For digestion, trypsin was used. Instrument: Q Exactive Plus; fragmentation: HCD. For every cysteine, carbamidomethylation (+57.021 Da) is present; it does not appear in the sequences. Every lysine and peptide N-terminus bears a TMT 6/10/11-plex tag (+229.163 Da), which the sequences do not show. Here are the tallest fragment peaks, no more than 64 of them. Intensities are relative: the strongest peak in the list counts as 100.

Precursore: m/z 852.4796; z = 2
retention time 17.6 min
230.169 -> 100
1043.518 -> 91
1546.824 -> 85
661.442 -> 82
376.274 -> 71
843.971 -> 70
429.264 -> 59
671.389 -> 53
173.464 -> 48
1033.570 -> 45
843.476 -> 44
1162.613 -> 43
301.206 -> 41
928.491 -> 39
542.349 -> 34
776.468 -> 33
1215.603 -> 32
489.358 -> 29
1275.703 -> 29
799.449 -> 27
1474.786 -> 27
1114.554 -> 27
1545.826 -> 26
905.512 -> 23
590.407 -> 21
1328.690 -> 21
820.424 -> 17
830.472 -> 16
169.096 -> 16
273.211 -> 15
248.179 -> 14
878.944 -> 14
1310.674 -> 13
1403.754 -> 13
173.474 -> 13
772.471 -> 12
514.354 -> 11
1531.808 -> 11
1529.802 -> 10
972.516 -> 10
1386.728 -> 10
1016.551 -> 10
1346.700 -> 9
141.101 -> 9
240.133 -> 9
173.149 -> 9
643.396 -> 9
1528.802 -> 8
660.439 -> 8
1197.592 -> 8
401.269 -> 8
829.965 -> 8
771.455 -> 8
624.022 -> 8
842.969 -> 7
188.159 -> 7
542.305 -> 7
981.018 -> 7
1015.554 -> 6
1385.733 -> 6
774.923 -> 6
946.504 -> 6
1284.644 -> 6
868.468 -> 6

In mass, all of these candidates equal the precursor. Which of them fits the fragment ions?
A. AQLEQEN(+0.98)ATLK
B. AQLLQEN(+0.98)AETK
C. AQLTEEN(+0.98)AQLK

(A)

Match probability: 0.99
What each peak is: 376.274 [y1], 489.358 [y2], 590.407 [y3], 661.442 [y4], 776.468 [y5], 905.512 [y6], 1033.570 [y7], 1162.613 [y8], 1275.703 [y9], 1403.754 [y10], 301.206 [b1], 429.264 [b2], 542.349 [b3], 671.389 [b4], 799.449 [b5], 928.491 [b6], 1043.518 [b7], 1114.554 [b8], 1215.603 [b9], 1328.690 [b10], 1015.554 [y7-H2O], 1016.551 [y7-NH3], 1385.733 [y10-H2O], 1386.728 [y10-NH3], 1197.592 [b9-H2O], 1310.674 [b10-H2O], 273.211 [a1], 401.269 [a2], 514.354 [a3], 643.396 [a4], 771.455 [a5], 843.476 [p-H2O²⁺], 843.971 [p-NH3²⁺], 230.169 [intact tag]